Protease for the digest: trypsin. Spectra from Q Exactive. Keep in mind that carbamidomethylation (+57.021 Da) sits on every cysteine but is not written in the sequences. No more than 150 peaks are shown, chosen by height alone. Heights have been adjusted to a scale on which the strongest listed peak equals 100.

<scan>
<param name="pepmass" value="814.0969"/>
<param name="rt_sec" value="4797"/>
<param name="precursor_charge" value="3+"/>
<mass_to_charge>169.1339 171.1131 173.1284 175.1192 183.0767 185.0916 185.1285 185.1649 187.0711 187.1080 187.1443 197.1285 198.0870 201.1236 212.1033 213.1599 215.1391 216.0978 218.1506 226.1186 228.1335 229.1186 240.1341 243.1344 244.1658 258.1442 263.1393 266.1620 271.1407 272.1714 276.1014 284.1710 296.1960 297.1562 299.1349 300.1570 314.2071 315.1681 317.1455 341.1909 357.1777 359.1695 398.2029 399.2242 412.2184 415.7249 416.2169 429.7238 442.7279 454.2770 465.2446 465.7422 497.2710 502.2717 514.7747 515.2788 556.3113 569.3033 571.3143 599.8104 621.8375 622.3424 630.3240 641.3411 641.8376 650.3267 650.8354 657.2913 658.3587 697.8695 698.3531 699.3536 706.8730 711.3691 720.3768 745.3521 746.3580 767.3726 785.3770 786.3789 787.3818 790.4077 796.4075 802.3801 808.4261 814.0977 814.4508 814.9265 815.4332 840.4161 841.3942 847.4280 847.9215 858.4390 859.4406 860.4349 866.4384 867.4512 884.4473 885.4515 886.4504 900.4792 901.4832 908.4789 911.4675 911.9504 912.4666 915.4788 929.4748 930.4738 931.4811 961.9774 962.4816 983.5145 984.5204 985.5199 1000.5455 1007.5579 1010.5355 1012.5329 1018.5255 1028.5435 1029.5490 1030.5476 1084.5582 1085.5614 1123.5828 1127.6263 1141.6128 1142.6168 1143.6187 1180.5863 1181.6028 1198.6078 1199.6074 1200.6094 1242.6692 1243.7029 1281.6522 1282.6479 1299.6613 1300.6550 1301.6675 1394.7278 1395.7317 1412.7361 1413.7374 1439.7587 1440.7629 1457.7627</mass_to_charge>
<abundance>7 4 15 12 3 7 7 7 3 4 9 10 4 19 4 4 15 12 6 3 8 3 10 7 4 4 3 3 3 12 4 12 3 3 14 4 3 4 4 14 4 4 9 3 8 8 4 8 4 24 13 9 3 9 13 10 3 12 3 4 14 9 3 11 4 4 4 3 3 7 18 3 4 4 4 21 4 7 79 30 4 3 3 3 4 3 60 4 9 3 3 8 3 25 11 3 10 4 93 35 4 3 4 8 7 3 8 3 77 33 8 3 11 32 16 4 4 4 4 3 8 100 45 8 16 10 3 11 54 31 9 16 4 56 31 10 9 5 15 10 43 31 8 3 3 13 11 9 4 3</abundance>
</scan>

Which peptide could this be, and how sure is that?
  KEMLQDIAVLTGGTVVSEDLGHK [0.99]

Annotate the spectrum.
171.1131 [int(AV)], 173.1284 [int(TV-CO)], 185.1285 [int(IA)], 185.1649 [int(VL-CO)], 187.1080 [int(VS)], 187.1443 [int(LT-CO)], 197.1285 [int(LT-H2O)], 198.0870 [int(TGG-H2O)], 201.1236 [int(TV)], 213.1599 [int(VL)], 215.1391 [int(LT)], 216.0978 [int(TGG)], 229.1186 [int(DI)], 240.1341 [b2-H2O], 258.1442 [b2], 266.1620 [y2-H2O], 284.1710 [y2], 296.1960 [int(VLT-H2O)], 300.1570 [int(DIA)], 314.2071 [int(VLT)], 315.1681 [int(GGTV)], 317.1455 [int(TGGT)], 341.1909 [y3], 357.1777 [int(LQD)], 399.2242 [int(DIAV)], 429.7238 [b7 2+], 442.7279 [y8 2+], 454.2770 [y4], 465.2446 [b8 2+], 465.7422 [b8 2+ 13C], 502.2717 [b4], 514.7747 [b9 2+], 515.2788 [b9 2+ 13C], 569.3033 [y5], 571.3143 [b10 2+], 599.8104 [y12 2+], 621.8375 [b11 2+], 622.3424 [b11 2+ 13C], 630.3240 [b5], 641.3411 [b12-H2O 2+], 641.8376 [b12-H2O 2+ 13C], 650.3267 [y13 2+], 697.8695 [y14-H2O 2+], 698.3531 [y6], 699.3536 [y6 13C], 706.8730 [y14 2+], 720.3768 [b14-H2O 2+], 745.3521 [b6], 746.3580 [b6 13C], 767.3726 [y7-H2O], 785.3770 [y7], 786.3789 [y7 13C], 787.3818 [y7 13C2], 808.4261 [precursor-NH3 3+], 814.0977 [precursor 3+], 840.4161 [b7-H2O], 858.4390 [b7], 859.4406 [b7 13C], 866.4384 [y8-H2O], 884.4473 [y8], 885.4515 [y8 13C], 886.4504 [y8 13C2], 901.4832 [a8], 911.4675 [b8-H2O], 912.4666 [b8-H2O 13C], 929.4748 [b8], 930.4738 [b8 13C], 931.4811 [b8 13C2], 983.5145 [y9], 984.5204 [y9 13C], 985.5199 [y9 13C2], 1000.5455 [a9], 1010.5355 [b9-H2O], 1028.5435 [b9], 1029.5490 [b9 13C], 1030.5476 [b9 13C2], 1084.5582 [y10], 1085.5614 [y10 13C], 1123.5828 [y11-H2O], 1141.6128 [b10], 1142.6168 [b10 13C], 1143.6187 [b10 13C2], 1180.5863 [y12-H2O], 1198.6078 [y12], 1199.6074 [y12 13C], 1200.6094 [y12 13C2], 1242.6692 [b11], 1281.6522 [y13-H2O], 1282.6479 [y13-H2O 13C], 1299.6613 [y13], 1300.6550 [y13 13C], 1301.6675 [y13 13C2], 1394.7278 [y14-H2O], 1395.7317 [y14-H2O 13C], 1412.7361 [y14], 1413.7374 [y14 13C], 1439.7587 [b14-H2O], 1440.7629 [b14-H2O 13C], 1457.7627 [b14]

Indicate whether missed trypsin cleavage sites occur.
1 found, after K1.